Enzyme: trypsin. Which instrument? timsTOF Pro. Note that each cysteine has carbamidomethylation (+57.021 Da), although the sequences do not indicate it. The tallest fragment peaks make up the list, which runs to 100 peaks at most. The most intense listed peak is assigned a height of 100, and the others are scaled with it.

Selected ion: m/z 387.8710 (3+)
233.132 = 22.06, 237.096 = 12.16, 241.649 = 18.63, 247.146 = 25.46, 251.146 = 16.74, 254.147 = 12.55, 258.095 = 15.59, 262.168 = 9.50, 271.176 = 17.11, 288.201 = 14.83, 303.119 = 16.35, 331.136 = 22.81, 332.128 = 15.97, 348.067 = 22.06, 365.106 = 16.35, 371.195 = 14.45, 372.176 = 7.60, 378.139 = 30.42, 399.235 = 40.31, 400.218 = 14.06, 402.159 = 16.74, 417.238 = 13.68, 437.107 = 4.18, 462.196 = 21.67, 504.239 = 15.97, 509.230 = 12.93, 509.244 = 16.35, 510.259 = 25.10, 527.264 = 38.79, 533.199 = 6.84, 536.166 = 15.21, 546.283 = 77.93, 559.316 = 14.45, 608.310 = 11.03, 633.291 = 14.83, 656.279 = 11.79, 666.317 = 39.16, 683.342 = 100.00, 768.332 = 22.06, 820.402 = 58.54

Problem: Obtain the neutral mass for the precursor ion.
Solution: With 1.00728 as the proton mass, (m/z − 1.00728) × 3 = 1160.591 Da.

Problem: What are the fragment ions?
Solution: 288.201 y2, 417.238 y3, 546.283 y4, 683.342 y5, 820.402 y6, 271.176 y2-17, 399.235 y3-18, 400.218 y3-17, 666.317 y5-17, 251.146 int(LH), 372.176 int(EEL), 509.230 int(HEEL)

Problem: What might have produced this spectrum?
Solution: IDLHHEELR
How sure: very high, 99%

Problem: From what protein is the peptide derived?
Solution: Kininogen 1 (A0A8C1X0I0, Cyprinus carpio), residues 148 to 156; the same sequence is also encoded elsewhere (other genes: 1).

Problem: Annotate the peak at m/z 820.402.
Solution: m/z: 820.402 | Ion: y6 | Description: the last 6 residues (HHEELR), charge 1+

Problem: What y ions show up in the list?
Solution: y2, y3, y4, y5 and y6.